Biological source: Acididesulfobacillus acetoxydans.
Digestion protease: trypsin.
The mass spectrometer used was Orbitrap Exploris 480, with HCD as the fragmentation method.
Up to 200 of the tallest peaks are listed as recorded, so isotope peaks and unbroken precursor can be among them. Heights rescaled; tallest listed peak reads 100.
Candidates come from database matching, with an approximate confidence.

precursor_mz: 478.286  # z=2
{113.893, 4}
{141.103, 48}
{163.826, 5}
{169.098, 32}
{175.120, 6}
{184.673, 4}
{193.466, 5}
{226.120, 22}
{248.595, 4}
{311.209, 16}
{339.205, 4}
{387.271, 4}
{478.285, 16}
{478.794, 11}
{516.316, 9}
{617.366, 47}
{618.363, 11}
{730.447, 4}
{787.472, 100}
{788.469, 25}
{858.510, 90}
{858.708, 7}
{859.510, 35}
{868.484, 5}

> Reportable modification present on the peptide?
No, nothing to report.

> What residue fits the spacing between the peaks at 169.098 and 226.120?
The separation is 57.022, consistent with glycine (G) at residue mass 57.021.

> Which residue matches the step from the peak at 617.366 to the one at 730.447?
The interval measures 113.081 and matches leucine or isoleucine (L/I), residue mass 113.084.

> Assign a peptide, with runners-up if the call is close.
PAGITEIVR
Conf.: 99%
Lower-ranked matches: none close

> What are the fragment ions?
141.103 a2, 169.098 b2, 175.120 y1, 226.120 b3, 311.209 a4, 339.205 b4, 387.271 y3, 478.285 precursor(2+), 516.316 y4, 617.366 y5, 730.447 y6, 787.472 y7, 788.469 y7 iso1, 858.510 y8, 859.510 y8 iso1

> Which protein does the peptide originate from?
DsrE/DsrF-like family (DEACI_1552, A0A8S0W884), residues 110 to 118.

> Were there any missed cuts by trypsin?
Count: 0.